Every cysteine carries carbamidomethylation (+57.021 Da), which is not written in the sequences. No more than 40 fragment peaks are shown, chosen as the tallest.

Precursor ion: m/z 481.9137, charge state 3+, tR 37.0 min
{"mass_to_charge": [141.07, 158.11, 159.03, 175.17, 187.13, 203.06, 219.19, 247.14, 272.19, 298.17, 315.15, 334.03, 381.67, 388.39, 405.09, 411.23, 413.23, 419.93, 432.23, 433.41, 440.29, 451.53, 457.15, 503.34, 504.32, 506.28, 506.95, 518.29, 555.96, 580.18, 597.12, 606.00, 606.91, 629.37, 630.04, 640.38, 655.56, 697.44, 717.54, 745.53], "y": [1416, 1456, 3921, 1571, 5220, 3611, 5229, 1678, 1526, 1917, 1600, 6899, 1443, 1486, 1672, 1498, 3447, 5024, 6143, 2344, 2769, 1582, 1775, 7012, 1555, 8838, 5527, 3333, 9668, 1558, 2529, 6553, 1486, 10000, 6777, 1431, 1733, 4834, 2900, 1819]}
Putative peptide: GEFVWKGHAWAR
How sure: confident, 99%
Calculated monoisotopic mass: 1442.7208 Da
Mass error: -1.0 ppm
Matched intensity: 52%
Neutral mass: 1442.719 Da
Order taken from the database: G1-E2, W10-A11
Fragment annotation: y1-17 = 158.11; y1 = 175.17; b2 = 187.13; y7^2+ = 413.23; y10^3+ = 419.93; y3 = 432.23; y3 isotope = 433.41; y4 = 503.34; y4 isotope = 504.32; y8^2+ = 506.28; b9^2+ = 506.95; y9^2+ = 555.96; y10^2+ = 629.37; y5 = 640.38; y6 = 697.44

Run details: This one is from Ovis aries. Experimental condition: strain: Ile-de-France; material: granulosa cells from preovulatory follicles; fraction: gel band 2. The peptides come from proteins digested with trypsin. What were the spectra measured on? LTQ Orbitrap Velos. Expect fragment mass errors of up to 0.5 m/z.